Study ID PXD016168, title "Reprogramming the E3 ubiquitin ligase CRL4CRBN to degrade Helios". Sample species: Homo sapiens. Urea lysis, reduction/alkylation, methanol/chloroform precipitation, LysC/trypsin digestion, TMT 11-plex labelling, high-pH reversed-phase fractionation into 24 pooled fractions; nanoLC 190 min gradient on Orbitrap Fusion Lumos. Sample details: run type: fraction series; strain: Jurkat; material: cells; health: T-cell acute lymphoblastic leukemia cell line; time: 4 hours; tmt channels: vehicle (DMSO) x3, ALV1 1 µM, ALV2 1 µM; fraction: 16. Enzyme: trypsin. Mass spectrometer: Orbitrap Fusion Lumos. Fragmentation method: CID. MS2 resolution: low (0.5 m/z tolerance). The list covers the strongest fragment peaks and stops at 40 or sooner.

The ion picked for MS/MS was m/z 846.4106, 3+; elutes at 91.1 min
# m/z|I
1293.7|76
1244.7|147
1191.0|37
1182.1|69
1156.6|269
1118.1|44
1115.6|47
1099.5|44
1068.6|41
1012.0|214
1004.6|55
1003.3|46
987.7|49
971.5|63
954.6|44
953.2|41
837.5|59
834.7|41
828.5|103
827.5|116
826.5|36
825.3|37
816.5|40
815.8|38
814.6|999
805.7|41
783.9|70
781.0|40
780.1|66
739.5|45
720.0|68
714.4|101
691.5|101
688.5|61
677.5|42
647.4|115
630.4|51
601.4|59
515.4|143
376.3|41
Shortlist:
1. (tmt)-EIELLC(cam)QEHGQEN(-nh3)DDLVQR, likely, 70%
2. none of these, unlikely, 30%
Measured neutral mass: 2536.210 Da
Assigned peaks: y10 (1156.6); b15(2+) (1012.0); b8 (1244.7); y4 (515.4); b5 (827.5); y11(2+) (647.4); b4 (714.4); b9(2+) (691.5); y11 (1293.7); b11(2+) (783.9); b18(2+) (1182.1); b10(2+) (720.0); y8 (971.5); b3 (601.4); y5 (630.4); b6 (987.7); b7 (1115.6); b17(2+) (1118.1); y9 (1099.5); b16(2+) (1068.6)